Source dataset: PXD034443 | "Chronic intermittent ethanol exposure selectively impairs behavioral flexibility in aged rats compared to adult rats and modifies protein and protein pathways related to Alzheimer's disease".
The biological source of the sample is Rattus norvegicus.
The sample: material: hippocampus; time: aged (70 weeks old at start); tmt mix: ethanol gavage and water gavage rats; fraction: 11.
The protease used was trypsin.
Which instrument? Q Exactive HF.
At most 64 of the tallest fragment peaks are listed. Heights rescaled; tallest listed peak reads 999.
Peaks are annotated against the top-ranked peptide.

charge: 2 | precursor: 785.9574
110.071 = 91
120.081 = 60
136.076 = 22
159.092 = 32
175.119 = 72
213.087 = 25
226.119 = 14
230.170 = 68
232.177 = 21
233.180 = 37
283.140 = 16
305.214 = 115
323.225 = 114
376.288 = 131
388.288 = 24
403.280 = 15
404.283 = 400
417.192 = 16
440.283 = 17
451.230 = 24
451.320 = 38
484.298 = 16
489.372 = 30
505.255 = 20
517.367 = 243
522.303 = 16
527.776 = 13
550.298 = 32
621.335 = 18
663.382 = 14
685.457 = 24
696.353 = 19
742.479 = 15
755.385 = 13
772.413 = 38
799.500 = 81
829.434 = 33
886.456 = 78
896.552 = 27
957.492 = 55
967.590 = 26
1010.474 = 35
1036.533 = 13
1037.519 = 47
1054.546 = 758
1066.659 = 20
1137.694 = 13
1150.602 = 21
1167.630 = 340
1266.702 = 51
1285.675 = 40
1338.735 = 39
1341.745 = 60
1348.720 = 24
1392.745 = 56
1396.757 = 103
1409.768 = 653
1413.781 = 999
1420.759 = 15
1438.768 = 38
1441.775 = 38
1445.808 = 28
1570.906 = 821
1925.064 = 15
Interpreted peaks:
175.12,y1
505.26,y4
772.41,y7
829.43,y8
886.46,y9
957.49,y10
1054.55,y11
527.78,y11++
1167.63,y12
404.28,b1
517.37,b2
685.46,b4
742.48,b5
799.50,b6
896.55,b7
967.59,b8
1066.66,b9
1137.69,b10
417.19,y3-NH3
755.39,y7-NH3
1037.52,y11-NH3
1150.60,y12-NH3
376.29,a1
489.37,a2
1570.91,precursor
226.12,internal-PAG
283.14,internal-PAGG
451.23,internal-PAGGPA
305.21,cleaved tag
Potential peptides:
  (+304.21)-VLPAGGPAVAC(+57.02)VR | 0.99
Mods: a TMTpro tag on the N-terminus and carbamidomethylation on C11 | Elemental formula: C63[13C]7H120N18[15N]2O18S | Mass error: +1.1 ppm | Intensity explained: 55% | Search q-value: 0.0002 | Residues whose order the peaks leave open: C11-V12